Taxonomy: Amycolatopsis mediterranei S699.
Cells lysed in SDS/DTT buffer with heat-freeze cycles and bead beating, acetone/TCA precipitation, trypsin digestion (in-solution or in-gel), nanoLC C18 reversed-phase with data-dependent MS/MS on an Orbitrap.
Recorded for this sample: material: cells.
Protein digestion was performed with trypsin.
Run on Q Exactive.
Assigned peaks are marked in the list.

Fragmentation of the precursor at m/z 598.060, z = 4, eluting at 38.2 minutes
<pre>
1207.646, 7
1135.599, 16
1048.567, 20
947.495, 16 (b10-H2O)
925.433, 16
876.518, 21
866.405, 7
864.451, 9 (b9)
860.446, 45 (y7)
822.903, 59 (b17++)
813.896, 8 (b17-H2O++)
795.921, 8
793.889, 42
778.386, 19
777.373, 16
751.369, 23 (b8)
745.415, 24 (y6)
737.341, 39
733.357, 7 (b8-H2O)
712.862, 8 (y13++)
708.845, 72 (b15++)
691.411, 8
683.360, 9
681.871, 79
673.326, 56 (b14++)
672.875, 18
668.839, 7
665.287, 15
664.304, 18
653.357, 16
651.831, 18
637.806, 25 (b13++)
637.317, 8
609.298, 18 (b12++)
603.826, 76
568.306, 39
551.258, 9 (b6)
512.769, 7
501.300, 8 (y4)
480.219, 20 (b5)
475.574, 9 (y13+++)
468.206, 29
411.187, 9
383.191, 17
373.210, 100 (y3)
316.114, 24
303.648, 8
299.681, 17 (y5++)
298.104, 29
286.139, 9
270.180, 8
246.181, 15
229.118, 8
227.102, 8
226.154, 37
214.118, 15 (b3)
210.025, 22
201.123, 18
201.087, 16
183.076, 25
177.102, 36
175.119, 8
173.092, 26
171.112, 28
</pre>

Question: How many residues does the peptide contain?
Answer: The peptide has 23 residues.

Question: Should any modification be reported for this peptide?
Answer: No modification to report.

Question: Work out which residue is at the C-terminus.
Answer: K = lysine.

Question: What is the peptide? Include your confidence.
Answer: AAAEHASLLTHDGAAIDFPKPEK (secure)

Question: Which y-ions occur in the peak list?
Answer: y3, y4, y5, y6, y7 and y13.

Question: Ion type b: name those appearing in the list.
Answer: b3, b5, b6, b8, b9, b12, b13, b14, b15 and b17.

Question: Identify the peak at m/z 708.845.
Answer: At m/z 708.845: b15++, corresponding to the first 15 residues (AAAEHASLLTHDGAA), charge 2+.